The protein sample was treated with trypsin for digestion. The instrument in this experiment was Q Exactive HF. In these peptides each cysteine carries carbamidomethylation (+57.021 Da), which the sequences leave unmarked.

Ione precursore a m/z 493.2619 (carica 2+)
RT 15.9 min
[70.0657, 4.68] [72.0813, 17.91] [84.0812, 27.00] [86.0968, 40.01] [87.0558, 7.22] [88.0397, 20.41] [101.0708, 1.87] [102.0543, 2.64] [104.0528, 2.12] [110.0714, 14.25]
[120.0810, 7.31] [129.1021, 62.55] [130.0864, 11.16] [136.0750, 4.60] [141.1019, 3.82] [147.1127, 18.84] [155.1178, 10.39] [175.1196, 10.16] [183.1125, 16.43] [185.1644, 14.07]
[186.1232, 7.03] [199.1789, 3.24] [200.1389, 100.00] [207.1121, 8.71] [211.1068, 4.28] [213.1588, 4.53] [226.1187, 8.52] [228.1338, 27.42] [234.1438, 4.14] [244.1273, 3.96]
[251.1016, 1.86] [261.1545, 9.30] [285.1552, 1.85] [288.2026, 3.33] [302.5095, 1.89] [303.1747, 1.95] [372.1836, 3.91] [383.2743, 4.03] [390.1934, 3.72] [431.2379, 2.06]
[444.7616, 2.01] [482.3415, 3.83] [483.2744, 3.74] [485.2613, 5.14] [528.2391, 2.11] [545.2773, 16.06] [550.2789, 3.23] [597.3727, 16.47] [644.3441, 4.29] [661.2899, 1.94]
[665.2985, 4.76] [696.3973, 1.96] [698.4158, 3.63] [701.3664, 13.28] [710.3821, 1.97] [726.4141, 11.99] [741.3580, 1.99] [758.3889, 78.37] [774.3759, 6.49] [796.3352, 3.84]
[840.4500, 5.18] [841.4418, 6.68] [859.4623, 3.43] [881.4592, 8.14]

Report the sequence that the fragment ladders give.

For precursor m/z 493.2619 and charge 2+: neutral mass 984.509 Da.

The y series goes from the C-terminus, and its starting value is water plus a proton (19.018):
y1 175.1196: +156.1018 = R
y2 303.1747: +128.0551 = Q
y3 431.2379: +128.0632 = Q
y4 545.2773: +114.0394 = N
y5 644.3441: +99.0668 = V
y6 701.3664: +57.0223 = G
y7 758.3889: +57.0225 = G
Spacing between the final y ion and MH+: 227.13 = a gap that may be A + R, or L/I + N, or Q + V (this step gives no order)

From a start of one proton (1.007), the b ions read from the N-terminal end:
b2 228.1338: +227.1265 = a gap that may be A + R, or L/I + N, or Q + V (this step gives no order)
b3 285.1552: +57.0214 = G

Reading, N- to C-terminus: (227.1265 Da)GGVNQQR (unresolved stretches are given as masses).

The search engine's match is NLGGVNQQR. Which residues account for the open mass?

NL weighs 227.127, for the gap of 227.1265.
The whole peptide comes to 984.510 Da, against 984.509 measured.

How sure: 99%
Marked peaks: 175.1196 [y1], 303.1747 [y2], 431.2379 [y3], 545.2773 [y4], 644.3441 [y5], 701.3664 [y6], 758.3889 [y7], 228.1338 [b2], 285.1552 [b3], 741.3580 [y7-NH3], 211.1068 [b2-NH3], 87.0558 [a1], 200.1389 [a2], 72.0813 [imm. V], 86.0968 [imm. L/I], 101.0708 [imm. Q]
Further peaks fit a co-eluting peptide: RIIVDENK (2+, m/z 493.78): 147.1127 [y1], 261.1545 [y2], 383.2743 [b3], 482.3415 [b4], 597.3727 [b5], 726.4141 [b6], 840.4500 [b7]